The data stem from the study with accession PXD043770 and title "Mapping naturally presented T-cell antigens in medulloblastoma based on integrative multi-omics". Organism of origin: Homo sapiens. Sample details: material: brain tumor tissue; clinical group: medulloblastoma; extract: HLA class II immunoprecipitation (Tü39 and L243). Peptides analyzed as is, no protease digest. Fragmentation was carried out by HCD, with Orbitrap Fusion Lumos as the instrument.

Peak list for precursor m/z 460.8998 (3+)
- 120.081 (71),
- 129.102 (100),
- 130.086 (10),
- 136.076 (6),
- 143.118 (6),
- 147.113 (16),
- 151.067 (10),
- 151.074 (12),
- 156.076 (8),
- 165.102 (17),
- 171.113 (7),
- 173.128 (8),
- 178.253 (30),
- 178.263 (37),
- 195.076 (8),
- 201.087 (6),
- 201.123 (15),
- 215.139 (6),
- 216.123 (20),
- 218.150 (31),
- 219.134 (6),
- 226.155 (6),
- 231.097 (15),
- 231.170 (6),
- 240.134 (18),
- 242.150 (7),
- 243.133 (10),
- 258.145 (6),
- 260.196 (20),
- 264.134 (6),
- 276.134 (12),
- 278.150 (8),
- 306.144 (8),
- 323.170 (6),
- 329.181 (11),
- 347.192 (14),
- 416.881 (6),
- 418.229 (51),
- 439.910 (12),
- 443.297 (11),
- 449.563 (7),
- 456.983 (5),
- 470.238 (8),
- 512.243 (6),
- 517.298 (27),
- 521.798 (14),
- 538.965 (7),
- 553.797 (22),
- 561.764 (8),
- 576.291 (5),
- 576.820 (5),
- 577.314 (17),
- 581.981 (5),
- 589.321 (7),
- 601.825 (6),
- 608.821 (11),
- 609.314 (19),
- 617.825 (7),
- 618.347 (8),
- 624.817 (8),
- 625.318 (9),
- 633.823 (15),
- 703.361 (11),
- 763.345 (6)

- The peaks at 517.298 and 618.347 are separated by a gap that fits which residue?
  They sit 101.049 apart, and that matches threonine (T) (residue mass 101.048).

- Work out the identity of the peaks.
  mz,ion
120.081,imm. F
195.076,b2-NH3
201.123,y2-NH3
218.150,y2
323.170,b3-NH3
329.181,y3-H2O
347.192,y3
418.229,y4
470.238,b4-NH3
512.243,y9-H2O++
517.298,y5
576.291,y10-H2O++
601.825,y11-CH4SO++
618.347,y6
624.817,y11-H2O++
625.318,y11-H2O++ iso1
633.823,y11++
763.345,b6

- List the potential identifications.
  NPKFM[Oxidation]ETVAEKA (prob. 99%)

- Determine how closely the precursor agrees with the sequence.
  Error +1.5 ppm vs. calculated m/z 460.8991.

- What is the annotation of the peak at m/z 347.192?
  For m/z 347.192, the assignment is y3: the last 3 residues (EKA), charge 1+.